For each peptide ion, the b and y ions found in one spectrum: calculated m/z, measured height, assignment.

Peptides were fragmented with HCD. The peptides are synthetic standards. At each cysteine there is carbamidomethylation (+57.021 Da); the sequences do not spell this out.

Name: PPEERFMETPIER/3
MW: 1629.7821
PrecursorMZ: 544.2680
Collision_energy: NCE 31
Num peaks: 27
175.1190 6 y1
195.1128 1 b2
257.6528 3 y4++
304.1616 1 y2
305.1532 1 b5++
308.1767 1 y5++
324.1554 1 b3
378.6874 1 b6++
417.2456 1 y3
444.2076 1 b7++
453.1980 1 b4
508.7289 2 b8++
514.2984 8 y4
559.2527 3 b9++
589.8030 2 y9++
607.7792 1 b10++
615.3461 4 y5
654.3243 11 y10++
664.3212 1 b11++
718.8456 11 y11++
728.8425 1 b12++
744.3887 2 y6
767.3719 100 y12++
875.4291 1 y7
1016.4506 1 b8
1022.4976 1 y8
1117.4983 1 b9

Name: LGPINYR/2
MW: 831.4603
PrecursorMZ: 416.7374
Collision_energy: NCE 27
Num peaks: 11
171.1128 9 b2
175.1190 3 y1
268.1656 2 b3
283.1583 1 y4++
331.6847 100 y5++
338.1823 4 y2
360.1954 15 y6++
452.2252 37 y3
565.3093 29 y4
662.3621 30 y5
719.3835 52 y6

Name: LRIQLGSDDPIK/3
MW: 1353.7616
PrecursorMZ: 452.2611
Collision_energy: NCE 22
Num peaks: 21
147.1128 10 y1
256.1712 42 b4++
270.1924 8 b2
312.7132 23 b5++
337.6714 11 y6++
341.2239 12 b6++
357.2496 23 y3
366.1821 13 y7++
383.2765 7 b3
384.7400 5 b7++
422.7242 7 y8++
472.2766 9 y4
511.3351 99 b4
543.2955 3 y10++
587.3035 24 y5
621.3461 9 y11++
624.4191 18 b5
674.3356 49 y6
681.4406 11 b6
731.3570 100 y7
844.4411 18 y8

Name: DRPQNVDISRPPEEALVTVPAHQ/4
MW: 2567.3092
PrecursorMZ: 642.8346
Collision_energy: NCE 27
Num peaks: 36
147.0764 1 y1
226.6162 5 y4++
276.1505 2 y5++
284.1353 13 y2
326.6743 2 y6++
355.1725 2 y3
355.6826 3 b6++
376.2085 4 y7++
413.1961 3 b7++
452.2252 80 y4
469.7382 4 b8++
497.2467 2 b4
545.2692 2 b14+++
551.2936 17 y5
568.9482 2 b15+++
591.3047 6 b10++
606.6429 1 b16+++
611.2896 9 b5
652.3413 45 y6
653.3495 13 y18+++
673.3482 6 b18+++
691.3639 2 y19+++
710.3580 1 b6
751.4097 18 y7
752.8788 4 b13++
815.9310 2 y15++
817.4001 34 b14++
825.3849 8 b7
852.9186 100 b15++
864.4938 3 y8
872.4730 3 y16++
909.4607 99 b16++
929.9865 5 y17++
958.9949 18 b17++
1009.5187 8 b18++
1059.0529 2 b19++

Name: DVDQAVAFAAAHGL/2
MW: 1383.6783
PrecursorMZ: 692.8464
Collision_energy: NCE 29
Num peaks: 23
132.1019 1 y1
189.1234 1 y2
215.1026 38 b2
326.1823 41 y3
330.1296 18 b3
379.2032 1 y8++
397.2194 15 y4
458.1881 20 b4
468.2565 24 y5
528.2853 2 y11++
529.2253 58 b5
539.2936 31 y6
585.7988 1 y12++
628.2937 11 b6
686.3621 46 y7
699.3308 5 b7
757.3992 100 y8
846.3992 2 b8
856.4676 69 y9
917.4363 2 b9
927.5047 45 y10
1055.5632 8 y11
1170.5902 18 y12

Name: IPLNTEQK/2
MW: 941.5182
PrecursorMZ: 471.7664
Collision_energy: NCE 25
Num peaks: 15
147.1128 2 y1
211.1441 6 b2
275.1714 3 y2
324.2282 1 b3
366.6980 1 y6++
404.2140 1 y3
415.2243 100 y7++
438.2711 1 b4
505.2617 1 y4
539.3188 1 b5
619.3046 7 y5
668.3614 2 b6
732.3887 12 y6
796.4199 1 b7
829.4414 22 y7

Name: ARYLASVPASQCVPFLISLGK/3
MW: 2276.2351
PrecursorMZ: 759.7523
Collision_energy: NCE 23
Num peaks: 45
147.1128 1 y1
159.1128 1 y3++
204.1343 7 y2
317.2183 3 y3
331.6847 1 b6++
381.2189 2 b7++
404.2504 21 y4
429.7452 6 b8++
437.7735 31 y8++
465.2638 4 b9++
487.3077 5 y9++
504.2929 2 b4
508.7798 4 b10++
517.3344 5 y5
567.3230 2 y10++
572.8091 5 b11++
575.3300 5 b5
630.4185 4 y6
631.3523 4 y11++
652.8244 24 b12++
662.3621 8 b6
674.8683 4 y12++
702.3586 6 b13++
758.9133 50 y14++
761.4304 92 b7
777.4869 4 y7
808.4474 2 y15++
824.4193 1 b15++
858.4832 1 b8
874.5397 100 y8
880.9612 2 b16++
929.5203 16 b9
937.5033 2 b17++
973.6081 17 y9
981.0193 1 b18++
1016.5524 8 b10
1025.5557 1 y19++
1133.6387 20 y10
1144.6110 5 b11
1261.6973 3 y11
1304.6416 2 b12
1348.7294 3 y12
1403.7100 8 b13
1419.7665 1 y13
1516.8192 2 y14

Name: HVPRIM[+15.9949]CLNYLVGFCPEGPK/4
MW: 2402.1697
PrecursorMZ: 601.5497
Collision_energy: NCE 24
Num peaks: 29
147.1128 1 y1
237.1346 10 b2
244.1656 1 y2
264.1448 2 y5++
301.1870 3 y3
302.1899 1 b5++
344.1602 6 y6++
379.8600 5 b9+++
417.6944 6 y7++
434.2145 11 b10+++
446.2051 6 y8++
455.7229 1 b7++
471.9092 5 b11+++
490.2885 1 b4
495.7393 10 y9++
504.9320 2 b12+++
512.2650 2 b8++
523.9391 2 b13+++
527.2824 22 y5
569.2864 49 b9++
650.8181 100 b10++
687.3130 16 y6
707.3601 54 b11++
756.8943 9 b12++
785.4051 11 b13++
834.3815 10 y7
858.9393 1 b14++
891.4029 51 y8
990.4713 30 y9

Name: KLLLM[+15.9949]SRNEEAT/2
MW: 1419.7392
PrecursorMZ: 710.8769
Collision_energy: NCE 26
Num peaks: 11
120.0655 98 y1
191.1026 100 y2
242.1863 47 b2
355.2704 43 b3
468.3544 49 b4
590.2874 64 y10++
615.8292 41 b10++
651.3477 49 b11++
953.3993 31 y8
1066.4834 30 y9
1179.5674 58 y10

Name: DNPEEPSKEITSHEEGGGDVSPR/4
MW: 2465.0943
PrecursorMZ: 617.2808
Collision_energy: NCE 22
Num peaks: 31
180.1055 7 y3++
229.6397 15 y4++
230.0771 4 b2
272.1717 20 y2
287.1532 6 y5++
315.6639 6 y6++
344.1747 5 y7++
359.2037 93 y3
372.6854 3 y8++
443.2006 2 y13+++
458.2722 35 y4
480.8953 2 y14+++
513.7224 3 b9++
566.6078 5 y16+++
570.2574 8 y11++
570.2644 8 b10++
573.2991 12 y5
595.6185 4 y17+++
613.7734 21 y12++
627.9694 100 y18+++
630.3206 4 y6
664.2973 81 y13++
664.3043 81 b12++
670.9836 15 y19+++
687.3420 3 y7
720.8393 24 y14++
744.3635 7 y8
785.3606 15 y15++
873.4061 4 y9
941.4505 9 y18++
1004.9219 7 b19++

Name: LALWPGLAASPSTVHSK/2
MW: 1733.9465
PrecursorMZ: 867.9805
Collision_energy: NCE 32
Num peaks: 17
147.1128 1 y1
185.1284 24 b2
234.1448 4 y2
298.2125 35 b3
371.2037 16 y3
484.2918 19 b4
581.3446 1 b5
626.3383 36 y13++
658.3519 1 y6
719.3779 16 y14++
755.4046 22 y7
842.4366 17 y8
913.4738 18 y9
984.5109 24 y10
1097.5950 5 y11
1154.6165 11 y12
1251.6692 100 y13

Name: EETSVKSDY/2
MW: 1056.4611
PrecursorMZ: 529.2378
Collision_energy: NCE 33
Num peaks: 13
182.0812 52 y1
259.0925 23 b2
297.1081 9 y2
349.6714 2 y6++
360.1401 2 b3
384.1401 6 y3
400.1953 4 y7++
512.2351 100 y4
611.3035 49 y5
698.3356 50 y6
799.3832 39 y7
876.3945 4 b8
928.4258 2 y8